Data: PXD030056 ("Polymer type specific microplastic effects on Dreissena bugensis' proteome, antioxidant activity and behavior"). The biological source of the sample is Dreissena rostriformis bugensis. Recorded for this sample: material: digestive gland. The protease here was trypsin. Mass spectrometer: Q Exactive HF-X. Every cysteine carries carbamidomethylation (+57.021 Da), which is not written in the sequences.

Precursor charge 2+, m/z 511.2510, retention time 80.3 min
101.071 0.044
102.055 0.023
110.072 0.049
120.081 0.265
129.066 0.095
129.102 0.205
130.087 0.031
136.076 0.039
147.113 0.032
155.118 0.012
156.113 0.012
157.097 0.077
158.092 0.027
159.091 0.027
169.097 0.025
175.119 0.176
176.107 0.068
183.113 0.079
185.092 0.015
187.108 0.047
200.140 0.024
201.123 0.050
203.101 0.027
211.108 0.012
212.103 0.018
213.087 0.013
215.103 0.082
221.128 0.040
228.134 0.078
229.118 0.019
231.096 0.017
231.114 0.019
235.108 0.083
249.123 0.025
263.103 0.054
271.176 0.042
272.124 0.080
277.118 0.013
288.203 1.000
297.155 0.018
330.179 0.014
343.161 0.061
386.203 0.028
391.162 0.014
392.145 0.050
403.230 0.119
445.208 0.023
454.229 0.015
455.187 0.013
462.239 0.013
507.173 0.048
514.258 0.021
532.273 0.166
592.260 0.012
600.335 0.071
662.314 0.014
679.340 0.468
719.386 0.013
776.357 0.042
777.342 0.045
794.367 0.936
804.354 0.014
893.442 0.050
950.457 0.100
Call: AGVDFEDIR, 99%
Mods: none
Formula: C44H68N12O16
Calculated monoisotopic mass: 1020.4876 Da
Explained intensity: 86%
Backbone bonds with an ion: 8 of 8
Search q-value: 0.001
Peak identities: 175.12 y1; 288.20 y2; 403.23 y3; 532.27 y4; 679.34 y5; 794.37 y6; 893.44 y7; 950.46 y8; 129.07 b2; 228.13 b3; 343.16 b4; 158.09 y1-17; 271.18 y2-17; 386.20 y3-17; 514.26 y4-18; 662.31 y5-17; 776.36 y6-18; 777.34 y6-17; 101.07 a2; 200.14 a3; 129.10 internal-GV-28; 157.10 internal-GV; 187.11 internal-VD-28; 201.12 internal-DI-28; 215.10 internal-VD; 229.12 internal-DI; 235.11 internal-DF-28; 249.12 internal-FE-28; 263.10 internal-DF; 272.12 internal-GVD; 277.12 internal-FE; 392.15 internal-DFE; 507.17 internal-DFED; 102.06 immonium E; 120.08 immonium F